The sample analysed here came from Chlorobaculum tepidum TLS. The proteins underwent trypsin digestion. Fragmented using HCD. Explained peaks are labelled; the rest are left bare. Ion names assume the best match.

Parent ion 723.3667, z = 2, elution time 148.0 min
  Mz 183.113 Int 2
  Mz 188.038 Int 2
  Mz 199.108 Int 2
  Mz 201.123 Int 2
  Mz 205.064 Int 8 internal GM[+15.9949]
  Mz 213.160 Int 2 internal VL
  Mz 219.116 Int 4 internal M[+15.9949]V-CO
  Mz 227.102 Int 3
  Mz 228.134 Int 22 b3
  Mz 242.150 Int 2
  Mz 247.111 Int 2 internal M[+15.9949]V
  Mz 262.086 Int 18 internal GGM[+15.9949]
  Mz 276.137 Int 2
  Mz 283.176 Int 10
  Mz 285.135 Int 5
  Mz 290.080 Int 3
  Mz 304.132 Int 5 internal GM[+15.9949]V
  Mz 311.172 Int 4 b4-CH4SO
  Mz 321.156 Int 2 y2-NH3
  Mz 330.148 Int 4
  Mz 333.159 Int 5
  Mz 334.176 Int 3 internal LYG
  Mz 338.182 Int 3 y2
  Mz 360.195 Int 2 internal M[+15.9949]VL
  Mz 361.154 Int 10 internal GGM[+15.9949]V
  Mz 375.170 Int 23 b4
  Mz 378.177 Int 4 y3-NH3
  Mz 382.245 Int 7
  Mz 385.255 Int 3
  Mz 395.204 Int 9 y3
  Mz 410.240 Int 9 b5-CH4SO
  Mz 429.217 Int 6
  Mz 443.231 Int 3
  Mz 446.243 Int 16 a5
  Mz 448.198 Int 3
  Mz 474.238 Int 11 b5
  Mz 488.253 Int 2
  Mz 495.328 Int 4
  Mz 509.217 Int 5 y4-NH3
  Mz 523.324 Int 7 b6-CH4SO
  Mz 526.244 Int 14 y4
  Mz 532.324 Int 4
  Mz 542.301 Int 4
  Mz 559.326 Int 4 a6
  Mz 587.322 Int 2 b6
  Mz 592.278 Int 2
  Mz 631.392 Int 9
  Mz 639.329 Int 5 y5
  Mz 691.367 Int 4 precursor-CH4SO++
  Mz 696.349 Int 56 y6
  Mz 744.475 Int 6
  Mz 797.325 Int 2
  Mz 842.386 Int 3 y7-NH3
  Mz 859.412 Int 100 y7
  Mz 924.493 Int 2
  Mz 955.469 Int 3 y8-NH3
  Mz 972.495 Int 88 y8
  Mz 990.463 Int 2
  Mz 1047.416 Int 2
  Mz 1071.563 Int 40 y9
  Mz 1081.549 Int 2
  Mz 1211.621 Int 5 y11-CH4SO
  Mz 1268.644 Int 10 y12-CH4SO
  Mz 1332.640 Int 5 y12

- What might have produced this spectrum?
  LGGM[+15.9949]VLYGIMGYR [0.99]